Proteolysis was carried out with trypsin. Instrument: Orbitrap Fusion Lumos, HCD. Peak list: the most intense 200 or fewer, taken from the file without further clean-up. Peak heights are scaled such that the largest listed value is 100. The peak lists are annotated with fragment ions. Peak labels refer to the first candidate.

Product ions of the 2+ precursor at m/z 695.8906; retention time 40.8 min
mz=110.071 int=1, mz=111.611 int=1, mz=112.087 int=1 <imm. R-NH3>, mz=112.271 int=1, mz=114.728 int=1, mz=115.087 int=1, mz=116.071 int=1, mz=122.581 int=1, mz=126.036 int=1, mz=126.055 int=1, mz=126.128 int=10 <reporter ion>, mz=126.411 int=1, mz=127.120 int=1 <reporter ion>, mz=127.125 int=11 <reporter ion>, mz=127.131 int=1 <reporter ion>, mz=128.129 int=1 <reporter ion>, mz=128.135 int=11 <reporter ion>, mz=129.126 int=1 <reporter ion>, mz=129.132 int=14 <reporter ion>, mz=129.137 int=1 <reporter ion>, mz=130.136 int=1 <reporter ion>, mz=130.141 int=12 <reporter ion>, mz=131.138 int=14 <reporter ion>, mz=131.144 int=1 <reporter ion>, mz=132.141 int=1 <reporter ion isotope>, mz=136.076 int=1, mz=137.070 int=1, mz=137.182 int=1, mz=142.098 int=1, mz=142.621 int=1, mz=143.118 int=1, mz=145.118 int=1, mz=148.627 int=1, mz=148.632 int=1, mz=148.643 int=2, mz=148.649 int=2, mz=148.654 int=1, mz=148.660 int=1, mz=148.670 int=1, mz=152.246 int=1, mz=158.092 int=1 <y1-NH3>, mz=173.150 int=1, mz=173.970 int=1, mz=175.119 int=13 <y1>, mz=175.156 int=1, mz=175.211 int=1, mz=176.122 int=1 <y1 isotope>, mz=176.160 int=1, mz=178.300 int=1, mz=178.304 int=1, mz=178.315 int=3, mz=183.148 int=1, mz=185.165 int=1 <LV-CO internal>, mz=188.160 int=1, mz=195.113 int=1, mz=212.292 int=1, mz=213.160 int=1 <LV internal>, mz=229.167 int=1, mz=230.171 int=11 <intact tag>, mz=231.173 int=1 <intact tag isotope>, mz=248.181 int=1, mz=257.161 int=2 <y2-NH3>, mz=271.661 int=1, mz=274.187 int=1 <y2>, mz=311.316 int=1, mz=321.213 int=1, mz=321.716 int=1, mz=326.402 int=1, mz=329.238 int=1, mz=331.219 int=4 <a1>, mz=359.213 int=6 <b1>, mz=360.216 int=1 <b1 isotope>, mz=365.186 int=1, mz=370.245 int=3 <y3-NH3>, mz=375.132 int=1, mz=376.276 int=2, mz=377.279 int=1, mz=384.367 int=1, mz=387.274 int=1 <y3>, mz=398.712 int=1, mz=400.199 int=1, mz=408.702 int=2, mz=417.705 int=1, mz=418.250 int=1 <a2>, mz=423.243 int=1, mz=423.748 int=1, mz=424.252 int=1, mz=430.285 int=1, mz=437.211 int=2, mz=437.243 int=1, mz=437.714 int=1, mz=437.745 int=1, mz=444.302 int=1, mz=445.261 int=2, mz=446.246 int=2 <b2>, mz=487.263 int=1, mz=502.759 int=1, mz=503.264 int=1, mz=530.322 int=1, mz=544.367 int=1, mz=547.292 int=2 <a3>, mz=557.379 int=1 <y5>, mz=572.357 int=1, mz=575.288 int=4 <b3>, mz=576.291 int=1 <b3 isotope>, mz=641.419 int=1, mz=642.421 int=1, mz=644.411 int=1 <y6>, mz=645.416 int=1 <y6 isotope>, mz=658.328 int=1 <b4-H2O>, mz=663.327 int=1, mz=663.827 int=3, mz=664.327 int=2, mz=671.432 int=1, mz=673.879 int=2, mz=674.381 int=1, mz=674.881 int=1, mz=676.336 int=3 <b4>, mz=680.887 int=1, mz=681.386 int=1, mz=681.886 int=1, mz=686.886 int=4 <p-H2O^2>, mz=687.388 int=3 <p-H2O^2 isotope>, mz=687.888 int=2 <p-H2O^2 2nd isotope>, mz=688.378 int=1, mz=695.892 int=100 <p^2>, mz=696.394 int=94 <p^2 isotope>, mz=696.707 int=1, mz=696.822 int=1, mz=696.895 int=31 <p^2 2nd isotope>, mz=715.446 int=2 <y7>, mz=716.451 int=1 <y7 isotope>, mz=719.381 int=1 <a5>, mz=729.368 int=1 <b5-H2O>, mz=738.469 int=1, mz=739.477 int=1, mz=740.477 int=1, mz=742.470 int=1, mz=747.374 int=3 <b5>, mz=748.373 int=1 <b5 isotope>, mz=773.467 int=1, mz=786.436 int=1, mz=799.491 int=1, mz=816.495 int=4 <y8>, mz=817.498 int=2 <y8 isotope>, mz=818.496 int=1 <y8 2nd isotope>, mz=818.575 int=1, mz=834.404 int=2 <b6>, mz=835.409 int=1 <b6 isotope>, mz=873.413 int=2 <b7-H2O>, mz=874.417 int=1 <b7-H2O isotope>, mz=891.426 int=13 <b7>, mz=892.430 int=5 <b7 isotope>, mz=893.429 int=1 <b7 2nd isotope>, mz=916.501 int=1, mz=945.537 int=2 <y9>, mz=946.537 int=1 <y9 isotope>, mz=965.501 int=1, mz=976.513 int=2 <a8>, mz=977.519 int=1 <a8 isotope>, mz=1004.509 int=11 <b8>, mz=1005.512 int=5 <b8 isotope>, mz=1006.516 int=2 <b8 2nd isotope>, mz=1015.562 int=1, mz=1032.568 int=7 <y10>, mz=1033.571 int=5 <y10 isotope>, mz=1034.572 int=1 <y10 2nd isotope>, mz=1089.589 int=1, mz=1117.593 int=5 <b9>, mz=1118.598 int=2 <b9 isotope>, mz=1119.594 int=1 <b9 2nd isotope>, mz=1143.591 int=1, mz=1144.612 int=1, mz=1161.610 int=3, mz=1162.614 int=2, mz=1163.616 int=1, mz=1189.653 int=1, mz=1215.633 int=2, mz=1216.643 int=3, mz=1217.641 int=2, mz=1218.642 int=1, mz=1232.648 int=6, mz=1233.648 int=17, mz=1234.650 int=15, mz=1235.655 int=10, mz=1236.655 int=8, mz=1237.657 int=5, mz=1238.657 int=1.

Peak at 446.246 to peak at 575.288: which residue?
Taking the difference yields 129.042, in agreement with glutamate (E), residue mass 129.043.

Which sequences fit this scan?
[TMT6plex]-ESETASGILVR, 99%

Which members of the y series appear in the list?
y1, y2, y3, y5, y6, y7, y8, y9 and y10.

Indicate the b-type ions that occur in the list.
b1, b2, b3, b4, b5, b6, b7, b8 and b9.

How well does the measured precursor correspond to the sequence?
Against the calculated m/z of 695.8906, the error is 0.0 ppm.

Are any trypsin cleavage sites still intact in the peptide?
No, none.